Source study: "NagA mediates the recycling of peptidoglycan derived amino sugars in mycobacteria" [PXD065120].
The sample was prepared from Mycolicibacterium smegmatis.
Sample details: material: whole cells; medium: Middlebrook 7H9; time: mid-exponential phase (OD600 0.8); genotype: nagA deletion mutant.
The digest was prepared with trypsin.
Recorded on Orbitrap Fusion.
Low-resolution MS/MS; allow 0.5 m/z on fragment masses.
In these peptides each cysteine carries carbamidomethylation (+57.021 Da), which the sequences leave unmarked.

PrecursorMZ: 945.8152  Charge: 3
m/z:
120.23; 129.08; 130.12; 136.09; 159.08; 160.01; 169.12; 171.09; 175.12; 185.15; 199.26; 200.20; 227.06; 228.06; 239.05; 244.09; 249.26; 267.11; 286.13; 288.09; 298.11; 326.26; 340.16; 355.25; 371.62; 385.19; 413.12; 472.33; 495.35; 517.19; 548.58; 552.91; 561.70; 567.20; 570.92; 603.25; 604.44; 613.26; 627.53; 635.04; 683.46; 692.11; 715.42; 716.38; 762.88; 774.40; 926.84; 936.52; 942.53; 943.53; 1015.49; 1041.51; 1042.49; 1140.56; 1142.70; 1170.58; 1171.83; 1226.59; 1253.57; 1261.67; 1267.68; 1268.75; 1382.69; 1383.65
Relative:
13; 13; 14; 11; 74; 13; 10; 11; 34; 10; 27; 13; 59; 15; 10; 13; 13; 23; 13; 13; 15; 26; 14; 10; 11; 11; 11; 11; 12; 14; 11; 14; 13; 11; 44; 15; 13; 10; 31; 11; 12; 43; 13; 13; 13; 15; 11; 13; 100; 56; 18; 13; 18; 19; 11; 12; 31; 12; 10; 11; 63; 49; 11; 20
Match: EHTVRPTDFGIEWPEVPELILSDR
Match confidence: very high
Formula: C128H195N33O40
Theoretical neutral mass: 2834.4239 Da
Intensity explained: 50%
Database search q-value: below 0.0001
Source protein: dTDP-4-dehydrorhamnose 3,5-epimerase (rmlC, A0QSK5)
Protein's organism: Mycolicibacterium smegmatis
Neutral mass: 2834.424 Da
Annotated peaks: y1 175.12; y5 603.25; y8 942.53; y9 1041.51; y10 1170.58; y11 1267.68; b2 267.11; b8 936.52; b10 1140.56; b10^2 570.92; b11 1253.57; b11^2 627.53; b12 1382.69; b12^2 692.11; a2 239.05; a3 340.16; F immonium 120.23; W immonium 159.08; y8 isotope 943.53; y11 isotope 1268.75